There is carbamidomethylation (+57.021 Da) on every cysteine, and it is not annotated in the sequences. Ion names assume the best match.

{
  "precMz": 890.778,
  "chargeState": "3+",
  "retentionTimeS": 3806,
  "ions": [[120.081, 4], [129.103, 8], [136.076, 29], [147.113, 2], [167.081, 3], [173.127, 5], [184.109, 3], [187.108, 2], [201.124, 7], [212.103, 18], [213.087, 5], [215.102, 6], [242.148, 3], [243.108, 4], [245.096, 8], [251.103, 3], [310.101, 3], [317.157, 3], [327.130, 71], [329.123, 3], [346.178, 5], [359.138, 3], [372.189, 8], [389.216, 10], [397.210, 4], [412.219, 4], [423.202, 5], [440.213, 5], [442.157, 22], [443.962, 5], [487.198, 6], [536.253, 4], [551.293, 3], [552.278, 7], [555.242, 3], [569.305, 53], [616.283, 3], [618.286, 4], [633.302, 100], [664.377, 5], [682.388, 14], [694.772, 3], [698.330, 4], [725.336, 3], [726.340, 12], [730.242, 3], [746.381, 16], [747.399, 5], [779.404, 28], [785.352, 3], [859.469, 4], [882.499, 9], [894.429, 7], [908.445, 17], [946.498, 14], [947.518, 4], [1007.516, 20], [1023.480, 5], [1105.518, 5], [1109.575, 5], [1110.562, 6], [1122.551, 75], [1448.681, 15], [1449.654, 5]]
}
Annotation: 147.11 is y1 +K | 389.22 is y3 +NQ | 536.25 is y4 +M(ox) | 633.30 is y5 +P | 317.16 is y5^2 | 746.38 is y6 +L | 859.47 is y7 +I | 946.50 is y8 +S | 1109.58 is y9 +Y | 215.10 is b2 +VD | 726.34 is b6 | 894.43 is b8 +PA | 1007.52 is b9 +L | 1122.55 is b10 +D | 1448.68 is b13 +PND | 129.10 is y1-18 | 372.19 is y3-17 | 569.31 is y5-64 | 616.28 is y5-17 | 682.39 is y6-64 | 882.50 is y8-64 | 1105.52 is b10-17 | 187.11 is a2 | 173.13 is internal SI-28 | 184.11 is internal PN-28 | 201.12 is internal SI | 212.10 is internal PN | 213.09 is internal DP | 243.11 is internal NQ | 245.10 is internal PM(ox) | 251.10 is internal YS | 327.13 is internal DPN | 359.14 is internal PM(ox)N | 397.21 is internal PALD | 440.21 is internal LDPN | 442.16 is internal DPND | 487.20 is internal PM(ox)NQ | 551.29 is internal PREPA | 664.38 is internal PREPAL | 136.08 is Imm-Y
Interpretation: VDEPREPALDPNDLYSILPM(ox)NQK (0.99)
Modifications: oxidation on M20
Elemental formula: C116H184N30O40S
Theoretical neutral mass: 2669.3007 Da
Cleavages seen: 14 of 22
From protein: Glutaconyl-CoA decarboxylase subunit alpha (HMPREF9195_01433, A0AA87TER5)
Protein positions: 295-317
Measured neutral mass: 2669.312 Da
Order not fixed by the main ion series: V1-D2, E3-E6, P7-A8, P11-D13, N21-Q22

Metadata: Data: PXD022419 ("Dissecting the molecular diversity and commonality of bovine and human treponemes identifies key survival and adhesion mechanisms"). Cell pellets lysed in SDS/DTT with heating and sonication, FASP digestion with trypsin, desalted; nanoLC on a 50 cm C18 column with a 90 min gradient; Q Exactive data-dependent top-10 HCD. Sample conditions: material: cell pellet. The peptides come from proteins digested with trypsin. MS used: Q Exactive.